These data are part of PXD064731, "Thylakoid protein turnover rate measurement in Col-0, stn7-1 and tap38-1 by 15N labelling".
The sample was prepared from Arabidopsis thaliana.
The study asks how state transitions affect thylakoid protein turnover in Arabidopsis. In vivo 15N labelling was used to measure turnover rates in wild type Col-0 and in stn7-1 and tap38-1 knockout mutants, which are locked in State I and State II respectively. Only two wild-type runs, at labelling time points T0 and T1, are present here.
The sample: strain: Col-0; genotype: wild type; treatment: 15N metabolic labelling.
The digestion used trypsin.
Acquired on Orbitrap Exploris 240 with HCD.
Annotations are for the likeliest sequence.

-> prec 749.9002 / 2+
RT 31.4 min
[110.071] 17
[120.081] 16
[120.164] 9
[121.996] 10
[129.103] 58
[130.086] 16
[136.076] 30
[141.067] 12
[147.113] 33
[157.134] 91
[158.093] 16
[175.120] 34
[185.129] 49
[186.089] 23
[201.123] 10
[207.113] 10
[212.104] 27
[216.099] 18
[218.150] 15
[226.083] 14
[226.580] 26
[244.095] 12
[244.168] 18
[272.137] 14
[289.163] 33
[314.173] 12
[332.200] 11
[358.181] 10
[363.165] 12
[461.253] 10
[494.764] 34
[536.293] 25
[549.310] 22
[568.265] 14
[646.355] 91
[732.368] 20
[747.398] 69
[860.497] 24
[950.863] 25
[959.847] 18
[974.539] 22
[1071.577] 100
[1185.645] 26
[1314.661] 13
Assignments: 175.120 y1; 549.310 y5; 646.355 y6; 747.398 y7; 860.497 y8; 974.539 y9; 1071.577 y10; 536.293 y10^2; 1185.645 y11; 1314.661 y12; 185.129 b2; 314.173 b3; 158.093 y1-NH3; 157.134 a2; 201.123 internal SL; 212.104 internal NP; 216.099 internal EN-CO; 226.083 internal EN-H2O; 244.095 internal EN
Putative peptide: AIENPNLTPSSSLR
Certainty: 99%
Modifications: none | Elemental formula: C63H107N19O23 | Theoretical neutral mass: 1497.7787 Da | Precursor mass error: +4.8 ppm | Intensity explained: 58% | Cleavages seen: 9 of 13 | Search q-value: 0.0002